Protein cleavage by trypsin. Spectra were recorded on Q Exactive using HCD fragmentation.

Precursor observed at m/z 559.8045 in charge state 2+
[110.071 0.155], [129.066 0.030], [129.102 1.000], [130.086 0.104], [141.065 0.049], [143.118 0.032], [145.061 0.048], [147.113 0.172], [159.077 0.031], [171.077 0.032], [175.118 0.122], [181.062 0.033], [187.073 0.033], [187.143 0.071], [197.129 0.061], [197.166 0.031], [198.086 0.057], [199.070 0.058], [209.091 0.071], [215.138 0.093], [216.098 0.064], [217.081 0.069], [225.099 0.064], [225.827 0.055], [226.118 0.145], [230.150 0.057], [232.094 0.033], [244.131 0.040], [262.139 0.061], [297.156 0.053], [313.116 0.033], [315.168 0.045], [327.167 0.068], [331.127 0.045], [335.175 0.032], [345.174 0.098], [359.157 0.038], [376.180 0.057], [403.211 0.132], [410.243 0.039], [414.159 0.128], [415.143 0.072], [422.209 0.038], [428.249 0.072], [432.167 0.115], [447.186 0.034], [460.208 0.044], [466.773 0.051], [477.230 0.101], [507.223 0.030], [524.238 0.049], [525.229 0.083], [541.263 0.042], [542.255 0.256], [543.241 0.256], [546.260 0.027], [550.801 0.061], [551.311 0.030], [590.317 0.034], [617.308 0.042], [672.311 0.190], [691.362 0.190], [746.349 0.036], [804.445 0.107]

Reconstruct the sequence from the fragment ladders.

Precursor (2+) at m/z 559.8045: neutral mass 1117.594 Da.

The y-ion series, read from the C-terminus, with a start of 19.018 (water plus a proton):
y1 147.113: +128.095 = K
y2 262.139: +115.026 = D
y3 376.180: +114.041 = N
y4 477.230: +101.050 = T
y5 590.317: +113.087 = L/I
y6 691.362: +101.045 = T
y7 804.445: +113.083 = L/I
From the last y ion to the intact peptide (MH+): 314.16 = perhaps K + W, or Q + W (order unknown)

b ions read from the N-terminal end; the starting point is a proton (1.007):
b ion 187.073: +186.066 = perhaps W, or A + D, or E + G (order unknown)
b ion 315.168: +128.095 = K
b ion 428.249: +113.081 = L/I

The steps fix [186.066 Da]KLTLTNDK, where a mass stands for residues that they leave open. Read L as L or I.

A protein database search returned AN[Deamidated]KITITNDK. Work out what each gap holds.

AN[Deamidated] weighs 186.064, for the gap of 186.066.
Its calculated mass is 1117.598 Da, and the precursor gives 1117.594.

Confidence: 98%
Matched peaks: 129.102 -> y1-H2O, 691.362 -> y6, 147.113 -> y1, 804.445 -> y7, 130.086 -> y1-NH3, 477.230 -> y4, 428.249 -> b4, 550.801 -> p-H2O²⁺, 262.139 -> y2, 376.180 -> y3, 297.156 -> b3-H2O, 466.773 -> y8²⁺, 315.168 -> b3, 331.127 -> TND internal, 460.208 -> y4-NH3, 244.131 -> y2-H2O, 410.243 -> b4-H2O, 359.157 -> y3-NH3, 590.317 -> y5, 187.073 -> b2, 313.116 -> TND-H2O internal, 159.077 -> a2